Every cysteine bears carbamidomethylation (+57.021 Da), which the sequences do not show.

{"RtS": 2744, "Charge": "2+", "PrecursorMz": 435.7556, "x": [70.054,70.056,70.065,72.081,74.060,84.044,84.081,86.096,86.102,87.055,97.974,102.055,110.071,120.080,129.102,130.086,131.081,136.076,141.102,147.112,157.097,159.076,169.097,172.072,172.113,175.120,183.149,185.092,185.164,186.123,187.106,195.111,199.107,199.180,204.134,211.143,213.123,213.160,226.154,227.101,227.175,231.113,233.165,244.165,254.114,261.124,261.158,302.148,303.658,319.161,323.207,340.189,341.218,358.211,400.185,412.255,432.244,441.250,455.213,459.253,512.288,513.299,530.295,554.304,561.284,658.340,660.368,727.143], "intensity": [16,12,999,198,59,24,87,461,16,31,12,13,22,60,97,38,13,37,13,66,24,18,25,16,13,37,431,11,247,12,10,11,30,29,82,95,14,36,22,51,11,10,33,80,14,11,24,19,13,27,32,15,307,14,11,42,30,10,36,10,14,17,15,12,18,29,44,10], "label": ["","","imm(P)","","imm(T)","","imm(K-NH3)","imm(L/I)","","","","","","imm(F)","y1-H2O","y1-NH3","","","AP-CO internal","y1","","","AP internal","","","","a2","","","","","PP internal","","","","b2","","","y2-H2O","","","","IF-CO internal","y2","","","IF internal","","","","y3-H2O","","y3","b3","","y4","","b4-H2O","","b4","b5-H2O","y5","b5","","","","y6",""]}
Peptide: PIFTAPPK
How sure: confident
Runners-up: -
Modifications: none | Chemical formula: C43H67N9O10 | Monoisotopic mass: 869.5011 Da | Precursor mass error: -5.1 ppm | Bonds covered: 6 of 7

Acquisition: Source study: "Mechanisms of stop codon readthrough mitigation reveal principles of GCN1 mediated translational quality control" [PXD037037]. Species listed for the study: Caenorhabditis elegans and Homo sapiens. Enzyme used for proteolysis: trypsin. Instrument = Q Exactive HF; fragmentation = HCD.